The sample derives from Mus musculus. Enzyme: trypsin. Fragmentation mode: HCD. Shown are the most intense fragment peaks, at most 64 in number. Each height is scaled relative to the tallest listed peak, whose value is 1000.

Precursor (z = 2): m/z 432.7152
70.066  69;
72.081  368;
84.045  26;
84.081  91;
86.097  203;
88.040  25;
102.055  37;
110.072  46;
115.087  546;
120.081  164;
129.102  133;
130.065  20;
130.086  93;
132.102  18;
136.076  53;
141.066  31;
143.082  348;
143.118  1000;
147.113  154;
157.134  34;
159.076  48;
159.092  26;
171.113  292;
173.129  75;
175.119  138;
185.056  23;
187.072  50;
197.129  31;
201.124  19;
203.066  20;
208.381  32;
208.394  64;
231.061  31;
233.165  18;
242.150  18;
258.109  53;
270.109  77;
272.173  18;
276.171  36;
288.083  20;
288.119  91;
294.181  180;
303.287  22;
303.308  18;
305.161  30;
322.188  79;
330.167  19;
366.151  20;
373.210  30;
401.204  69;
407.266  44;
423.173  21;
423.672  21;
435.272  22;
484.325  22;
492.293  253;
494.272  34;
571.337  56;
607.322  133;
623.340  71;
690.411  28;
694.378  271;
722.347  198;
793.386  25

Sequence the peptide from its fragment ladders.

The precursor at m/z 432.7152 with charge 2+ has a neutral mass of 863.416 Da.

We read the y series from the C-terminus, starting from water plus a proton (19.018):
y1 175.119: +156.101 = R
y2 322.188: +147.069 = F
y3 435.272: +113.084 = L/I
y4 492.293: +57.021 = G
y5 607.322: +115.029 = D
y6 722.347: +115.025 = D
y7 793.386: +71.039 = A
What is left from the last y ion to MH+: 71.04 = A

b series, N-terminal end first, starting from the mass of a proton (1.007):
b2 143.082: +142.075 = perhaps A + A
b3 258.109: +115.027 = D

The assignment is AADDGLFR, and calculation gives its mass as 863.414 Da. Telling L from I takes more than these masses.

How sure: 0.99
Fragment assignments: {"115.087": "a2", "143.082": "b2", "492.293": "y4", "86.097": "imm L/I", "722.347": "y6", "120.081": "imm F", "175.119": "y1", "607.322": "y5", "322.188": "y2", "258.109": "b3", "305.161": "y2-NH3", "88.040": "imm D", "793.386": "y7", "435.272": "y3", "288.083": "int(DDG)"}